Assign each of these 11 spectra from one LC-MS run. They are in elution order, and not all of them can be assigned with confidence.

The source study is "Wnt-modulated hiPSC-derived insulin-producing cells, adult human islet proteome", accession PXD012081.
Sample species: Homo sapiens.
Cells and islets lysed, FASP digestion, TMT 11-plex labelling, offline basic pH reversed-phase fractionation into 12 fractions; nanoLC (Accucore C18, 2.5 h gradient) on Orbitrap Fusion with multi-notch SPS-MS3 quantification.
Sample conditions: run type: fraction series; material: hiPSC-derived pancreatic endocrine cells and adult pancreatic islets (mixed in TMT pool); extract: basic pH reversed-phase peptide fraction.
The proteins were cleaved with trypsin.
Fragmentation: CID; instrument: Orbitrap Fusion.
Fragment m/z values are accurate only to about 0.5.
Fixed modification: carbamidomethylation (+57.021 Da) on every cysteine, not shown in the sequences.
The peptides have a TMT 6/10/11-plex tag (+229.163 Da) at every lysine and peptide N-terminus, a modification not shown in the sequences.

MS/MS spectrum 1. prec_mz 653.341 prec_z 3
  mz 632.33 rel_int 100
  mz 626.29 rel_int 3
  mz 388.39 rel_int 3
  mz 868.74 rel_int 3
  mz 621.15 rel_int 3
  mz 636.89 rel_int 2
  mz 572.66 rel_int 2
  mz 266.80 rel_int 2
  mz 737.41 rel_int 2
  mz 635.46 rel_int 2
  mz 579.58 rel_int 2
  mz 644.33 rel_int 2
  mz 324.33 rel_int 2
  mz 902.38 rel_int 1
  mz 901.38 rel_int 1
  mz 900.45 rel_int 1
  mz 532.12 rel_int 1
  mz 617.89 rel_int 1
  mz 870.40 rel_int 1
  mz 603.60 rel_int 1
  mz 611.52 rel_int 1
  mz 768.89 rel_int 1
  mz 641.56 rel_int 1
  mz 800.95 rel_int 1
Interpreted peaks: 388.39: y4++
What it could be: {"SQYEVM(ox)AEQN(deam)RK": 0.40}

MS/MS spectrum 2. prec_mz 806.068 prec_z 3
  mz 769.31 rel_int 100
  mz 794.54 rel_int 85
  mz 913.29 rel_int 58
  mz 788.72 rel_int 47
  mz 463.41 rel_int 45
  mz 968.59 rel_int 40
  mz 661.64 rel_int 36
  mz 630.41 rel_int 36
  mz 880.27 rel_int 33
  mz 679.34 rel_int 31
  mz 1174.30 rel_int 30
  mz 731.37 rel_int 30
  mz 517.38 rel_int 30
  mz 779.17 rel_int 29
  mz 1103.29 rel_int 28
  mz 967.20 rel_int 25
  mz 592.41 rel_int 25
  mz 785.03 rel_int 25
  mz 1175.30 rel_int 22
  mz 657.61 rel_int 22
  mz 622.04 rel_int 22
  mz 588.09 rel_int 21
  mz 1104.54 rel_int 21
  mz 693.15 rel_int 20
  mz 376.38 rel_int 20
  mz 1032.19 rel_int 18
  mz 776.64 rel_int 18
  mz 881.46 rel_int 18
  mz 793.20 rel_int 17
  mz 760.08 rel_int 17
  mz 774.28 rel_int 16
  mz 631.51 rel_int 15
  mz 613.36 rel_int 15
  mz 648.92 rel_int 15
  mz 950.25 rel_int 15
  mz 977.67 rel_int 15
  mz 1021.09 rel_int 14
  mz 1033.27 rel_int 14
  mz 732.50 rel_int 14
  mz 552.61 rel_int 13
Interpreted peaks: 376.38: y1 | 463.41: y2 | 517.38: b3 | 552.61: b9++ | 588.09: b10++ | 592.41: y3 | 622.04: y9++ | 630.41: b4 | 631.51: b4 M+1 | 657.61: y10++ | 661.64: b11++ | 679.34: y4 | 693.15: y11++ | 731.37: b5 | 732.50: b5 M+1 | 760.08: b13-H2O++ | 769.31: b13++ | 793.20: y5 | 880.27: y6 | 881.46: y6 M+1 | 913.29: b16++ | 950.25: y16++ or y7-NH3 | 968.59: b17-H2O++ | 977.67: b17++ | 1021.09: b18++
What it could be: {"STVLTN(deam)GEAAM(ox)QSSNSESK": 0.90}
Modified residues: deamidation on N6 and oxidation on M11; Chemical formula: C92[13C]8H168N24[15N]2O40S

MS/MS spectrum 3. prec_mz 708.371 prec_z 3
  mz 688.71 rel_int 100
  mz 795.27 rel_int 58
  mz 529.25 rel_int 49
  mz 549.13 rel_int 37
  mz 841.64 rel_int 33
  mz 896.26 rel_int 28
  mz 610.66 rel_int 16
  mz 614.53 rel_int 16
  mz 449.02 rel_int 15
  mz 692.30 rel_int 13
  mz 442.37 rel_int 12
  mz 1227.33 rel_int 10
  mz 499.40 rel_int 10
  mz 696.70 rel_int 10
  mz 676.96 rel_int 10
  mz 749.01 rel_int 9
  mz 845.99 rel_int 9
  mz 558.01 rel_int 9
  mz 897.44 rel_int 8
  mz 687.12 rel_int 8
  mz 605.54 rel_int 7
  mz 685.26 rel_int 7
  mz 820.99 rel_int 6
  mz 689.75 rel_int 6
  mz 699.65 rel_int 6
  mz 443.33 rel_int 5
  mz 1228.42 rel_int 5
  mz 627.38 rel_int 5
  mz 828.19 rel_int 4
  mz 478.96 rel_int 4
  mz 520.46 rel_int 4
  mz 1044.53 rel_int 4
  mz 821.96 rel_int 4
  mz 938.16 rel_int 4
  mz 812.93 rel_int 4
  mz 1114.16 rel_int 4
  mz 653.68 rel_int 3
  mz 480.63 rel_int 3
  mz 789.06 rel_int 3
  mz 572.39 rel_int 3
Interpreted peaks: 442.37: y4 | 449.02: y9++ | 499.40: y5 | 529.25: b9++ | 549.13: b10-H2O++ | 558.01: b10++ | 605.54: b11-H2O++ | 614.53: b11++ | 627.38: y6 | 699.65: b13++ | 749.01: b14++ | 812.93: b15++ | 841.64: b16++ | 896.26: y9 | 897.44: y9 M+1
What it could be: {"GVQGEQGATGLP(ox)GVQGPP(ox)GR": 0.35}

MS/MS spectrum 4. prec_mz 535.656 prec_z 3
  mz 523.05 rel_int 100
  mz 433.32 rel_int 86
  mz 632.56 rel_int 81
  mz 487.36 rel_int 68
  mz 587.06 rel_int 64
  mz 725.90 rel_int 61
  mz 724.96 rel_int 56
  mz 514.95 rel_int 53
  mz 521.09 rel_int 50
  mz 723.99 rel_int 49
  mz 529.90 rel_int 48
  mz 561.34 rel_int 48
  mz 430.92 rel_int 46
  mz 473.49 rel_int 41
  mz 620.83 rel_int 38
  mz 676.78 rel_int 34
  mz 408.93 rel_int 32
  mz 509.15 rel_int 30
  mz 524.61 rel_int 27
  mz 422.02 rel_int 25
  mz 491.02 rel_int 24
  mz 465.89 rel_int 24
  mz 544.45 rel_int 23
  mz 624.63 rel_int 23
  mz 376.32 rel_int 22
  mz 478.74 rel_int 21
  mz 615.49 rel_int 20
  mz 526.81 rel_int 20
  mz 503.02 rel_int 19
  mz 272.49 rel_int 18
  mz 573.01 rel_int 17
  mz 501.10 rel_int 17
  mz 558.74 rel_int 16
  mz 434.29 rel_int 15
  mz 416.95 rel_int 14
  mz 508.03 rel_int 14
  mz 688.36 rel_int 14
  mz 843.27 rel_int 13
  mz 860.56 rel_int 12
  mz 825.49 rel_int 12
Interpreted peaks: 376.32: y1 | 430.92: b5++ | 433.32: y2 | 434.29: y2 M+1 | 487.36: a2 or b6++ | 523.05: b7++ | 529.90: p-H2O+++ | 561.34: y3 | 587.06: b8++ | 615.49: b9++ | 632.56: y4 | 860.56: b5
What it could be: {"REPFTIAQGK": 0.99}
Modified residues: only the fixed ones; Chemical formula: C67[13C]8H123N17[15N]2O19

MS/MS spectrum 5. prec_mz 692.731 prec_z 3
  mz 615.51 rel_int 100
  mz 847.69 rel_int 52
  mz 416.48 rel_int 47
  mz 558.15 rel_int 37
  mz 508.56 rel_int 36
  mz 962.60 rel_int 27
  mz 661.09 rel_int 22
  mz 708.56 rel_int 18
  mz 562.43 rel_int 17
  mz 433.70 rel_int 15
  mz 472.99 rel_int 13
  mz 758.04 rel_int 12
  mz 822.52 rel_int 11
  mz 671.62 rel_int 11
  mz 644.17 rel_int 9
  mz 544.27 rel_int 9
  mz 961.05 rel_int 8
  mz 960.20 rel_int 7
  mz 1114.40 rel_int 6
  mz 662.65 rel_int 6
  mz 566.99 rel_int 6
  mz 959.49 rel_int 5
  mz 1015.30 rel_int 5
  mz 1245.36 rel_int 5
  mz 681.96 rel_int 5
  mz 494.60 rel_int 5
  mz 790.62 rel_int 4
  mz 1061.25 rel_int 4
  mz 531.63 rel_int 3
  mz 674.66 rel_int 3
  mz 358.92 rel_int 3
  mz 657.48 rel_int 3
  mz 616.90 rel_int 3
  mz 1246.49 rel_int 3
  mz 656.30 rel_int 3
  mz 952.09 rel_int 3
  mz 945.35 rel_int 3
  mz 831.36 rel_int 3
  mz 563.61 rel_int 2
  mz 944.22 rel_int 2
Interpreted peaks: 416.48: b3++ | 472.99: b4++ or y7-H2O++ | 508.56: b5++ | 544.27: y3-H2O | 558.15: b6++ | 562.43: y3 | 563.61: y3 M+1 | 566.99: y9++ | 615.51: b7++ | 644.17: b8++ or y4-NH3 | 661.09: y4 | 708.56: b9++ | 758.04: b10++ | 822.52: b11++ | 831.36: b3 | 847.69: y6 | 945.35: y7-NH3 | 962.60: y7
What it could be: {"KEDIAVN(deam)GEVEGK": 0.99}
Modified residues: deamidation on N7; Chemical formula: C82[13C]12H157N18[15N]3O30

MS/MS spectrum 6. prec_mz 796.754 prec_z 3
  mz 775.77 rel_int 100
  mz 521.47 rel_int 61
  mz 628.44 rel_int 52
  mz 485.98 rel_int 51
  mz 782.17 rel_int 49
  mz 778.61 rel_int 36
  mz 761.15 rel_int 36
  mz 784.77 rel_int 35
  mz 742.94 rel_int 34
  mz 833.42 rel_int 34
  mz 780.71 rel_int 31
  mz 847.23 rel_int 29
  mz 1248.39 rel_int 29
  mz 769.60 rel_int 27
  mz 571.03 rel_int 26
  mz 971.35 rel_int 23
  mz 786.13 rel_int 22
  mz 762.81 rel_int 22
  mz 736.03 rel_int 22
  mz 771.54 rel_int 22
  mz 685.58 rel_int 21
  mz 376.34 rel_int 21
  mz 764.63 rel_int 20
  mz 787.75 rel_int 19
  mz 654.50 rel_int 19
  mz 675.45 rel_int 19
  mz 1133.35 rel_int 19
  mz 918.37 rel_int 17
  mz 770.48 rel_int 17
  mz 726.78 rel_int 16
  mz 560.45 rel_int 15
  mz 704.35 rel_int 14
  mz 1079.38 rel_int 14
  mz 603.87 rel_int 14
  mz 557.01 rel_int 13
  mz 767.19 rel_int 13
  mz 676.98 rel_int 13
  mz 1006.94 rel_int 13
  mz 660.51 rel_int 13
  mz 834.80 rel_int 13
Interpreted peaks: 376.34: y1 | 485.98: b6++ | 521.47: b7++ | 560.45: y3 | 571.03: b8++ | 628.44: b9++ | 675.45: y4 | 685.58: b10++ | 704.35: b4 | 726.78: b11-H2O++ | 736.03: b11++ | 771.54: b12++ | 778.61: y13++ | 833.42: b5 | 847.23: y6 | 918.37: y7 | 971.35: b16++ | 1006.94: b17++ | 1133.35: y9 | 1248.39: y10
What it could be: {"VEVFEHAVN(deam)NTAGDDLAK": 0.90, "VEVFEHAVNN(deam)TAGDDLAK": 0.05}
Modified residues: deamidation on N9; Chemical formula: C99[13C]8H168N24[15N]2O35

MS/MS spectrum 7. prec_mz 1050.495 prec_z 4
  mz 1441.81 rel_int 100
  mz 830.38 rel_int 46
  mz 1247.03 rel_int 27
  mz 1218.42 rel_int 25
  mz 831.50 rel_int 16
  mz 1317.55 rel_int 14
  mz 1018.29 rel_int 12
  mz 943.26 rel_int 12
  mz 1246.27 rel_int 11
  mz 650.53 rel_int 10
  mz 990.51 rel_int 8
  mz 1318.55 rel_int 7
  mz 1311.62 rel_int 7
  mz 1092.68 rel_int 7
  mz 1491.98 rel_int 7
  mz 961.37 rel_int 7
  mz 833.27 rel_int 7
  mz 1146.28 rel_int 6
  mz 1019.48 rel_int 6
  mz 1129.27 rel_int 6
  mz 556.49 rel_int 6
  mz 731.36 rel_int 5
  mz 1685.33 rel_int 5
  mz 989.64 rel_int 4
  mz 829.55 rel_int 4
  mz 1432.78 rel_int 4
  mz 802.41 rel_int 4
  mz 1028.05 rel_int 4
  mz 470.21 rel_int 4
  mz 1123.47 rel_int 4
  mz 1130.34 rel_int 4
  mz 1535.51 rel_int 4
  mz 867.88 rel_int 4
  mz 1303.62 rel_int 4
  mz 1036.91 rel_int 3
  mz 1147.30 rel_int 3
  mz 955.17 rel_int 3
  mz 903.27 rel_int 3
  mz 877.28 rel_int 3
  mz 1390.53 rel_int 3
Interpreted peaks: 731.36: b5 | 802.41: a6 | 830.38: b6 | 831.50: b6 M+1 | 833.27: y7 | 943.26: y8-H2O | 961.37: y8 | 990.51: y20++ | 1018.29: y9 | 1019.48: y9 M+1 | 1218.42: y24++ | 1246.27: y11 | 1247.03: y25++ | 1311.62: y26++ | 1317.55: b11 | 1318.55: b11 M+1 | 1390.53: y13 | 1441.81: y28++ | 1491.98: y29++ | 1535.51: y30++ | 1685.33: y33++
What it could be: {"SPPYGVPTTSTPYEGPTEEPFSSGGGGSVQ(deam)GQSSEQLNR": 0.50, "SPPYGVPTTSTPYEGPTEEPFSSGGGGSVQGQ(deam)SSEQLNR": 0.15, "SPPYGVPTTSTPYEGPTEEPFSSGGGGSVQGQSSEQLN(deam)R": 0.10}

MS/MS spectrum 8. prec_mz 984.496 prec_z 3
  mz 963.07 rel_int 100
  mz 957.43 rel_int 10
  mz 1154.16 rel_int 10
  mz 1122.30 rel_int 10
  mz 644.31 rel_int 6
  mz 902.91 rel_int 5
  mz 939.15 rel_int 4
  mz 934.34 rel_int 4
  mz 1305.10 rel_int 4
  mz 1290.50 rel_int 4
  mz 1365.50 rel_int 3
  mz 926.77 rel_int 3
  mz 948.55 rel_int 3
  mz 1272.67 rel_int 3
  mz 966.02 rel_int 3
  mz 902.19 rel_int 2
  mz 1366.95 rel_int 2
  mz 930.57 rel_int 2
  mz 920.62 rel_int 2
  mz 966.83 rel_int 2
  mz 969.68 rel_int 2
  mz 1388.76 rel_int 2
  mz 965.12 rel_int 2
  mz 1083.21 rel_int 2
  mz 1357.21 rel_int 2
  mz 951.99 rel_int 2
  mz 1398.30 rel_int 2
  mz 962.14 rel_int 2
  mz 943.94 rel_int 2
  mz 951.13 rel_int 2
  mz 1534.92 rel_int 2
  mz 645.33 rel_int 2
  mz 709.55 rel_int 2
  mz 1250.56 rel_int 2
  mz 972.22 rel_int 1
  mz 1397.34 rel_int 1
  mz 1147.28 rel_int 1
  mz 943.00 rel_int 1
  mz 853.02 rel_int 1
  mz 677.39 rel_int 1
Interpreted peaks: 644.31: b3 | 645.33: b3 M+1 | 1154.16: y18++ | 1305.10: y20++ | 1388.76: b20++
What it could be: {"IWDLNM(ox)ENRPVETYQVHEYLR as its M+1 isotope": 0.70}

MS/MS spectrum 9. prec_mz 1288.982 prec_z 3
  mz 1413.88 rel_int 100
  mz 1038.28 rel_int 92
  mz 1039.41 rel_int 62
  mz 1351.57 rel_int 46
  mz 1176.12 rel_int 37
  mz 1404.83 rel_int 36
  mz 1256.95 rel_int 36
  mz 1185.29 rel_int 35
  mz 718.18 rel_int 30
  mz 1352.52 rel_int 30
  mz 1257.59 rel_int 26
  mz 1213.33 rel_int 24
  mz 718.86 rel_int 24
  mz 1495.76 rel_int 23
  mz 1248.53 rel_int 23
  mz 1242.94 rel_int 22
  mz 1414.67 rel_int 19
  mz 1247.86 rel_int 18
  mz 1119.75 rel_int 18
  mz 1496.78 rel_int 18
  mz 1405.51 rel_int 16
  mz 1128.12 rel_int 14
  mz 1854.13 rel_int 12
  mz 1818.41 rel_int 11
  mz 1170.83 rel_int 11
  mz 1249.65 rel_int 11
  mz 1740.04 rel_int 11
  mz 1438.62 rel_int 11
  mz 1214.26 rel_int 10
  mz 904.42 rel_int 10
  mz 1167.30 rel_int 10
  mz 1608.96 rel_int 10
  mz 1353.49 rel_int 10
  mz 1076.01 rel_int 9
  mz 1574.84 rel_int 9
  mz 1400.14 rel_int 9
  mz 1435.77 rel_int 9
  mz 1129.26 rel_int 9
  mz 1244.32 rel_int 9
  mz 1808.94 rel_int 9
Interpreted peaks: 718.18: b8++ | 904.42: b11++ | 1038.28: y9 | 1039.41: y9 M+1 | 1167.30: y10 | 1176.12: b16-H2O++ | 1185.29: b16++ | 1213.33: b17++ | 1248.53: b18-NH3++ or b18-H2O++ | 1256.95: b18++ | 1351.57: y12 | 1352.52: y12 M+1 | 1404.83: b21-H2O++ | 1413.88: b21++ | 1435.77: b8 | 1438.62: y13 | 1495.76: y14 | 1496.78: y14 M+1 | 1574.84: b24++ | 1608.96: y15
What it could be: {"TYEQIKVDENENCSSLGSPSEPPQTLDLVR as its M+1 isotope": 0.45, "TYEQIKVDENEN(deam)CSSLGSPSEPPQTLDLVR": 0.20, "TYEQIKVDEN(deam)ENCSSLGSPSEPPQTLDLVR": 0.15}

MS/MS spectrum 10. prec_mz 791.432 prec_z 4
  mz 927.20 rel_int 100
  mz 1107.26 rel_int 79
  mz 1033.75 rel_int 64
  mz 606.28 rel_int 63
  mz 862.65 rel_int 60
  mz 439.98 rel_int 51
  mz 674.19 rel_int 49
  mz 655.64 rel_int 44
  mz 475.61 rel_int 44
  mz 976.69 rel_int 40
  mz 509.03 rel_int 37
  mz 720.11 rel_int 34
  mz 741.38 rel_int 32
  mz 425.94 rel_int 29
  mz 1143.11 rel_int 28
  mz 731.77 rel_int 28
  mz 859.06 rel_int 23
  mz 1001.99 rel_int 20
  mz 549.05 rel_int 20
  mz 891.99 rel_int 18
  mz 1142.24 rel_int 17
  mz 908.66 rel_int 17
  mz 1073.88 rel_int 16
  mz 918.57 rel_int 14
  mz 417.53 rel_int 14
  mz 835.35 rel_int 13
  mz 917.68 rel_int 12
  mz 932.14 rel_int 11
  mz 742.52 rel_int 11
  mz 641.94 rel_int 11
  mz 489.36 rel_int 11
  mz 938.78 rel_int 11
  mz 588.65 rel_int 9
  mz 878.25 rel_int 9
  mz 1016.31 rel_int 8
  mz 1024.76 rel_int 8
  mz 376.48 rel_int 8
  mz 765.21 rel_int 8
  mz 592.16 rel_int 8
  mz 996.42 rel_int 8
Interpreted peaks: 376.48: y1 | 489.36: y2 | 509.03: y5++ | 588.65: y3 | 606.28: b9++ | 674.19: y8++ | 720.11: b11++ | 731.77: y9++ | 862.65: y11++ | 927.20: y12++ | 976.69: y13++ | 1016.31: b16++ | 1024.76: y14-H2O++ | 1033.75: y14++ | 1073.88: b17++ | 1107.26: y15++ | 1143.11: y16++
What it could be: {"ILNN(deam)GHAFNVEFDDSQDKAVLK": 0.55, "ILNNGHAFN(deam)VEFDDSQDKAVLK": 0.30, "ILN(deam)NGHAFNVEFDDSQDKAVLK": 0.10}

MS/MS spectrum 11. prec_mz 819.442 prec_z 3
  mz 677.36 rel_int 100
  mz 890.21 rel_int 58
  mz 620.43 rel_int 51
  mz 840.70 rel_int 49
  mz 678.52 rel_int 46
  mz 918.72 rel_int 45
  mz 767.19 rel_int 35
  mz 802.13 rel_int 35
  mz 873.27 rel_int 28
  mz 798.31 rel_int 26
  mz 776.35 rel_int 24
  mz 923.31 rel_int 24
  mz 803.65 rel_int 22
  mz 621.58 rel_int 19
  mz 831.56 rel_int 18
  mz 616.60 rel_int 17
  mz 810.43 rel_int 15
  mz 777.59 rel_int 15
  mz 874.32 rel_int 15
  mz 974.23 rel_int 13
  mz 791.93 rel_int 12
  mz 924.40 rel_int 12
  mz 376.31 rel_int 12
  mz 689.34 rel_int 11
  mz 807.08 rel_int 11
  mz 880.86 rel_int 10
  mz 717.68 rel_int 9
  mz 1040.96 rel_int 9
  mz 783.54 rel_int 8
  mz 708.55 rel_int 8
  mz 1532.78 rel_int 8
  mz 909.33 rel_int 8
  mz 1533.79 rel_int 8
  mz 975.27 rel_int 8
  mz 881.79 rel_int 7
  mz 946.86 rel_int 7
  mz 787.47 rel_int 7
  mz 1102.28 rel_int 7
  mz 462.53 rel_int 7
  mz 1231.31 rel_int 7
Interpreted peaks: 376.31: y1 | 462.53: y6++ | 616.60: b10++ | 620.43: y3 | 621.58: y3 M+1 | 677.36: y4 or y10++ | 689.34: b5 | 708.55: b12-H2O++ | 717.68: b12++ | 767.19: b13++ | 776.35: y5 | 791.93: y12++ | 802.13: b6 | 831.56: b14-H2O++ | 840.70: b14++ | 873.27: b7 | 874.32: b7 M+1 | 880.86: b15-H2O++ | 890.21: b15++ | 909.33: b16-H2O++ | 918.72: b16++ | 923.31: y6 | 924.40: y6 M+1 | 974.23: b8 | 975.27: b8 M+1 | 1040.96: b18++ | 1102.28: b9 | 1231.31: b10 | 1532.78: b13 | 1533.79: b13 M+1
What it could be: {"STASLLATQESDVM(ox)VGPFK as its M+1 isotope": 0.85}
Modified residues: oxidation on M14; Chemical formula: C102[13C]8H181N23[15N]2O35S